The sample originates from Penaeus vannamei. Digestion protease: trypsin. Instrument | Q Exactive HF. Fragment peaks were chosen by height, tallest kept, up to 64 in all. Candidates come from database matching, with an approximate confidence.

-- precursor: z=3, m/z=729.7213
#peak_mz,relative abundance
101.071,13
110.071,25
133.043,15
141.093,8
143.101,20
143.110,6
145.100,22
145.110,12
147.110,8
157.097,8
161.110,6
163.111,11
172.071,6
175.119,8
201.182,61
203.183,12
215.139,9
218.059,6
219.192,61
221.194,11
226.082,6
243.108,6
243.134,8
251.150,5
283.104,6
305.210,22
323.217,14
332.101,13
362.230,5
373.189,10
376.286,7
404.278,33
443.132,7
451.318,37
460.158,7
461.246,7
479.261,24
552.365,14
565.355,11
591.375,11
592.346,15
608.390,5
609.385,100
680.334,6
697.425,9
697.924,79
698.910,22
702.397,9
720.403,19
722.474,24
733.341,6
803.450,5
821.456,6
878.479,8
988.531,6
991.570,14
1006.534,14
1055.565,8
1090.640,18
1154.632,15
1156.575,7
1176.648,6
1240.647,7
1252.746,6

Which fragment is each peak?
451.318	y1 +K(+304.21)
552.365	y2 +T
609.385	y3 +G
722.474	y4 +I
243.134	b2 +EI
479.261	b4 +VH
592.346	b5 +I
720.403	b6 +Q
821.456	b7 +T
878.479	b8 +G
1006.534	b9 +Q
733.341	b13(2+)
591.375	y3-18
461.246	b4-18
702.397	b6-18
803.450	b7-18
988.531	b9-18
215.139	a2
332.101	internal C(+57.02)GN
460.158	internal QC(+57.02)GN
101.071	Imm-Q
110.071	Imm-H
133.043	Imm-C(cam)
305.210	intact tag

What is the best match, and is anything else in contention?
EIVHIQTGQC(+57.02)GNQIGTK(+304.21)
Assignment confidence: 99%

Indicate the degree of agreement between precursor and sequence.
The computed m/z is 729.7213; the error is therefore 0.0 ppm.

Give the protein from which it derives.
Tubulin beta chain (C7M84_018077, A0A423SID4), residues 3 to 19; it is shared, with other genes numbering 2.

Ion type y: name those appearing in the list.
y1, y2, y3 and y4.

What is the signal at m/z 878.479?
The peak at m/z 878.479 is the ion b8, which here means the first 8 residues (EIVHIQTG), charge 1+.